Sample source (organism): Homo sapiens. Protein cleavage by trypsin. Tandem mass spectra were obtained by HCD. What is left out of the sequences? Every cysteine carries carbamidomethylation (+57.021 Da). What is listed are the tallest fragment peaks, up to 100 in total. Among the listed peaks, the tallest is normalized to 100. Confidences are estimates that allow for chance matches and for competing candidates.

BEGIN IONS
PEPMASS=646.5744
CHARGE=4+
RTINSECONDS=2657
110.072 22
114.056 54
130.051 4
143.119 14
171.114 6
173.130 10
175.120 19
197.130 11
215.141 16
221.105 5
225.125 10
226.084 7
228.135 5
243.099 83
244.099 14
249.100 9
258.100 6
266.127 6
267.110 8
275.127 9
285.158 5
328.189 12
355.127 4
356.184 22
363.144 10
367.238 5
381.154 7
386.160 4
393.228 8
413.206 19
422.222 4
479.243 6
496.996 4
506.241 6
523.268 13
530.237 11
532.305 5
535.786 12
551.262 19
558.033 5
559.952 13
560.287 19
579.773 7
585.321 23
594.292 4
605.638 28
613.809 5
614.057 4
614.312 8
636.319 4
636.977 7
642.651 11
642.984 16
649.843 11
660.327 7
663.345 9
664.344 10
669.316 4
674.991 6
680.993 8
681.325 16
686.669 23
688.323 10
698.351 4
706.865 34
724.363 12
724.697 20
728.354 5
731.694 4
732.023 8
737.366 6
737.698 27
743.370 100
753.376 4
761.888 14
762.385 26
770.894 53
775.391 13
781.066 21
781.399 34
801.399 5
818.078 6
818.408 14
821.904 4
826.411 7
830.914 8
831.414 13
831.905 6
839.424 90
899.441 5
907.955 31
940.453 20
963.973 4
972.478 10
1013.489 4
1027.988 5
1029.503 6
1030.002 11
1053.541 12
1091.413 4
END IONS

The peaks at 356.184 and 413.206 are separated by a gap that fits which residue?
Here the gap is 57.022, a match for glycine (G) with its residue mass of 57.021.

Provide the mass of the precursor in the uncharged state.
Neutral mass: 2582.268 Da; formula: (m/z − 1.00728) × 4.

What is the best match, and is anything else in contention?
(+42.01)-AELGLNEHHQNEVINYMRFAR (confidence 99%)

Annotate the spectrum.
y18³⁺ at 743.370; y13²⁺ at 839.424; b2 at 243.099; b1 at 114.056; y12²⁺ at 770.894; y19³⁺ iso1 at 781.399; y11²⁺ at 706.865; y14²⁺ at 907.955; y14³⁺ at 605.638; y12-NH3²⁺ at 762.385; y9²⁺ at 585.321; y16³⁺ at 686.669; Imm-H at 110.072; b3 at 356.184; y19³⁺ at 781.066; y17³⁺ iso1 at 724.697; y7-NH3 at 940.453; b4 at 413.206; y1 at 175.120; y13³⁺ iso1 at 560.287; y12-H2O²⁺ at 761.888; int LG-CO at 143.119; y13³⁺ at 559.952; y13-NH3²⁺ iso1 at 831.414; y8-NH3 at 1053.541; y8²⁺ at 535.786; y17³⁺ at 724.363; a3 at 328.189; y16²⁺ iso1 at 1030.002; y10²⁺ at 649.843; y15²⁺ at 972.478; int NEH-H2O at 363.144; int EH-H2O at 249.100; y5-NH3 at 663.345; int HH at 275.127; int EH at 267.110; y13-NH3²⁺ at 830.914; y3 at 393.228; int NEH at 381.154; y6-NH3 at 826.411; y16²⁺ at 1029.503; int HQ at 266.127; int LG at 171.114; y7²⁺ at 479.243; int GLN at 285.158; int LN at 228.135; y4-NH3 at 532.305; y14-NH3²⁺ at 899.441; y11-NH3²⁺ at 698.351; y6²⁺ at 422.222

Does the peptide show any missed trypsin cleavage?
The sequence shows 1: after R18.

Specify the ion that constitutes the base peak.
m/z 743.370 corresponds to y18³⁺, i.e. the last 18 residues (GLNEHHQNEVINYMRFAR), charge 3+.